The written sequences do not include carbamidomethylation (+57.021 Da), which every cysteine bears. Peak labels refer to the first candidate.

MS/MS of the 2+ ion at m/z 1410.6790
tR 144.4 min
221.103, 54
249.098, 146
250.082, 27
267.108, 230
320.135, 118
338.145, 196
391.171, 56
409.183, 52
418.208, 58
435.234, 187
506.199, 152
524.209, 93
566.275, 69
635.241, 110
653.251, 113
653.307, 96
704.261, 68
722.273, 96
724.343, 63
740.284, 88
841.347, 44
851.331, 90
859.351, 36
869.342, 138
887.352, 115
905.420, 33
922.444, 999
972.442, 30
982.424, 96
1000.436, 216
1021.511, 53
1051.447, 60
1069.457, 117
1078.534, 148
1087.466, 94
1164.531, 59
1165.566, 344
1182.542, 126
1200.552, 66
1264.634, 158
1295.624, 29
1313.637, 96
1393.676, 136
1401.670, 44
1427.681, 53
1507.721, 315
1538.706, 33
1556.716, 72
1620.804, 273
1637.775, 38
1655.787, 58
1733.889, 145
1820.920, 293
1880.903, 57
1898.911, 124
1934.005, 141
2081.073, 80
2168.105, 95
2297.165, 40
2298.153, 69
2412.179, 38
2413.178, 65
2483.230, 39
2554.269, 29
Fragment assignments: b2-H2O at 249.098; b2 at 267.108; b3-H2O at 320.135; b3 at 338.145; b4-H2O at 391.171; b4 at 409.183; y3-NH3 at 418.208; y3 at 435.234; b5-H2O at 506.199; b5 at 524.209; y4 at 566.275; b6-H2O at 635.241; b6 at 653.251; y5 at 653.307; b7-H2O at 722.273; y6 at 724.343; b7 at 740.284; b8-H2O at 869.342; b8 at 887.352; y8-NH3 at 905.420; y8 at 922.444; a9 at 972.442; b9-H2O at 982.424; b9 at 1000.436; y9 at 1021.511; b10-H2O at 1069.457; y10 at 1078.534; b10 at 1087.466; y11 at 1165.566; b11-H2O at 1182.542; b11 at 1200.552; y12 at 1264.634; b12-H2O at 1295.624; b12 at 1313.637; y13 at 1393.676; prec-H2O²⁺ at 1401.670; b13 at 1427.681; y14 at 1507.721; b14-H2O at 1538.706; b14 at 1556.716; y15 at 1620.804; b15-H2O at 1637.775; b15 at 1655.787; y16 at 1733.889; y17 at 1820.920; b18-H2O at 1880.903; b18 at 1898.911; y18 at 1934.005; y19 at 2081.073; y20 at 2168.105; y21 at 2297.165; y21 iso1 at 2298.153; y22 at 2412.179; y22 iso1 at 2413.178; y23 at 2483.230; y24 at 2554.269
Peptide candidates:
1. EHAADESFLSLLNEVSGVPTASMPYR (confident)
Calculated mass: 2819.3436 Da; Mass error: -0.1 ppm; Matched intensity: 94%

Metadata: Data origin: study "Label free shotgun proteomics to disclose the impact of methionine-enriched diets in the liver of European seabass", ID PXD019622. Sample species: Dicentrarchus labrax. Conditions of this sample: material: liver; time: 85 days of feeding. Digestion enzyme: trypsin. Run on Q Exactive.